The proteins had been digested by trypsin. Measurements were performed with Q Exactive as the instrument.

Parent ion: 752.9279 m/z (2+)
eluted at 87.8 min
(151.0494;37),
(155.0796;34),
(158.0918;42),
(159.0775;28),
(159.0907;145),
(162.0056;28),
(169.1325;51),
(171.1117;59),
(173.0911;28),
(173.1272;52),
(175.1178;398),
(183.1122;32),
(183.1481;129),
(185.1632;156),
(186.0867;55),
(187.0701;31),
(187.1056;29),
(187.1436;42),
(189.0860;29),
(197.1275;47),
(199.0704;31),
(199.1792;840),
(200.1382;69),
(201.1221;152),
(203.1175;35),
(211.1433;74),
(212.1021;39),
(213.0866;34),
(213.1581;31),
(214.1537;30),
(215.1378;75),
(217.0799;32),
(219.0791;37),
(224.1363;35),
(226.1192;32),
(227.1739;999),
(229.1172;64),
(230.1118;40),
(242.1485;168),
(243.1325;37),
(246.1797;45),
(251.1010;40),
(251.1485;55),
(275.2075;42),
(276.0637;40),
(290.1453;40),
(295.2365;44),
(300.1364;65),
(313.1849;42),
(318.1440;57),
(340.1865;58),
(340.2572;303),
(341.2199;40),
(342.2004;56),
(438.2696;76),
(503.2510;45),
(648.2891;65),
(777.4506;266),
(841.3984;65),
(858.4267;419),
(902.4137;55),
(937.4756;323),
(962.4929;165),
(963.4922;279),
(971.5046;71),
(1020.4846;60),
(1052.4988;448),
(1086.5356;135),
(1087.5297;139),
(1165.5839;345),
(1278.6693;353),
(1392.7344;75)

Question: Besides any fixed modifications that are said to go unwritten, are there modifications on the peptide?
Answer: Yes, list carbamidomethylation on C6.

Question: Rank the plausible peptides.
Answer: ILLLDC[+57.0215]PLEYKK, 0.99

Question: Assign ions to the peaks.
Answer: 275.2075 -> y2, 438.2696 -> y3, 777.4506 -> y6, 937.4756 -> y7, 1052.4988 -> y8, 1165.5839 -> y9, 1278.6693 -> y10, 227.1739 -> b2, 340.2572 -> b3, 199.1792 -> a2, 183.1481 -> int PL-CO, 201.1221 -> int LD-CO, 211.1433 -> int PL, 215.1378 -> int LE-CO, 229.1172 -> int LD, 243.1325 -> int LE, 276.0637 -> int DC[+57.0215], 340.1865 -> int PLE, 342.2004 -> int LLD, 503.2510 -> int PLEY

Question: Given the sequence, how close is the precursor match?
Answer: With a calculated m/z of 752.9258, the error comes to +2.8 ppm.